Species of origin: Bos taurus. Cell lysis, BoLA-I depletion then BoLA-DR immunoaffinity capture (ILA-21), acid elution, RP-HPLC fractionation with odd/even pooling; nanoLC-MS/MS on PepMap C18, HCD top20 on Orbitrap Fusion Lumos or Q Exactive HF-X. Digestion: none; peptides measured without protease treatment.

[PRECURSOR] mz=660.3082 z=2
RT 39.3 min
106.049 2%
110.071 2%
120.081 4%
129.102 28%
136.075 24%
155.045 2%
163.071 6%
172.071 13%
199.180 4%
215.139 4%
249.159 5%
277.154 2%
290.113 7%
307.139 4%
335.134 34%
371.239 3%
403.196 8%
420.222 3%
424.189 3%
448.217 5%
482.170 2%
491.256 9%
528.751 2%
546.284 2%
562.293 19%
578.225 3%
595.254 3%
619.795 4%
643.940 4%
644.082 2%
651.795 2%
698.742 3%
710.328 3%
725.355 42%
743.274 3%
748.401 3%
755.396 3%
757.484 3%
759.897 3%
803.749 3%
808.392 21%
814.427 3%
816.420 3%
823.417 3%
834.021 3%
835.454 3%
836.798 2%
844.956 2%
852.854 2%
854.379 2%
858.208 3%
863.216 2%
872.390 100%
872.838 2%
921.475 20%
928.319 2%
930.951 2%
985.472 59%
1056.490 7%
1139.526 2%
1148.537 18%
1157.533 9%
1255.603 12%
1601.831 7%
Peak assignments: immonium Y at 136.075; b2-NH3+ at 155.045; y2+ at 163.071; b2+ at 172.071; internal YI-CO at 249.159; internal YI at 277.154; a3+ at 307.139; b3+ at 335.134; a4+ at 420.222; internal YIM[+15.9949] at 424.189; b4+ at 448.217; y5+ at 491.256; b9++ at 528.751; y6+ at 562.293; b5-NH3+ at 578.225; b5+ at 595.254; precursor-NH3++ at 651.795; y7+ at 725.355; y8-CH4SO+ at 808.392; y8-H2O+ at 854.379; y8+ at 872.390; y9-CH4SO+ at 921.475; b9+ at 1056.490; b10-H2O+ at 1139.526; y10+ at 1148.537; b10+ at 1157.533
Possible sequences:
- GNYIM[+15.9949]YARATSG (confident)
Modified residues: oxidation on M5
Precursor error: +3.2 ppm
Cleavages seen: 8 of 11
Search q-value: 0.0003
Protein match: Disintegrin and metalloproteinase domain-containing protein 10 (ADAM10, Q10741)
Taxon: Bos taurus
Observed mass: 1318.602 Da